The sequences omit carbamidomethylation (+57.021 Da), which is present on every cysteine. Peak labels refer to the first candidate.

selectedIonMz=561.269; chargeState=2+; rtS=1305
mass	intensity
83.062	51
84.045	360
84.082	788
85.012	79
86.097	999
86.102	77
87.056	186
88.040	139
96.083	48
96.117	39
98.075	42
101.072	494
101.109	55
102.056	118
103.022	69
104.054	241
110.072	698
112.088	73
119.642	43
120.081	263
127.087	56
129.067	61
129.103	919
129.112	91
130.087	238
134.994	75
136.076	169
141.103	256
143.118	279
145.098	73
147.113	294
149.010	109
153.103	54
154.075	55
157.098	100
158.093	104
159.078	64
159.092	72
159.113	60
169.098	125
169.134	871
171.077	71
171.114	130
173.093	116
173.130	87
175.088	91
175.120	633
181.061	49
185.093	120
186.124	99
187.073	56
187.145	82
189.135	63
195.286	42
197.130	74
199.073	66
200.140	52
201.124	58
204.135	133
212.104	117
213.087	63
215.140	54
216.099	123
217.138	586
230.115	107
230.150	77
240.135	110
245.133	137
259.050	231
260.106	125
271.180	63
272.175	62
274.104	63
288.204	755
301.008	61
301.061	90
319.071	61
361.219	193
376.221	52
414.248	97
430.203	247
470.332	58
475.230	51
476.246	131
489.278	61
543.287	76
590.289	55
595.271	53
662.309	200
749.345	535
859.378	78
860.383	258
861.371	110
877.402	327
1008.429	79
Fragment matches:
175.120: y1
361.219: y3
476.246: y4
662.309: y6
749.345: y7
877.402: y8
1008.429: y9
245.133: b2
158.093: y1-NH3
859.378: y8-H2O
860.383: y8-NH3
430.203: y8-H2O++
217.138: a2
274.104: internal SGE
84.045: imm(E-H2O)
86.097: imm(L/I)
88.040: imm(D)
101.072: imm(Q)
102.056: imm(E)
104.054: imm(M)
112.088: imm(R-NH3)
129.112: imm(R)
Top hit: LMQSGEDSVR
Match probability: 0.99
Elemental formula: C44H76N14O18S | Monoisotopic mass: 1120.5183 Da | Matched intensity: 37% | Backbone bonds with an ion: 7 of 9 | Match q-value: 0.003 | From protein: Similar to DnaK suppressor protein (dksA, Q1Q506) | Location: 81-90 | Observed mass: 1120.523 Da | Termini: one end was not made by the enzyme | Order not shown by the fragments: G5-E6, S8-V9

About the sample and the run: The study covers Candidatus Kuenenia stuttgartensis and Candidatus Brocadia sapporoensis. Proteins were digested with trypsin. Acquisition: HCD on Q Exactive.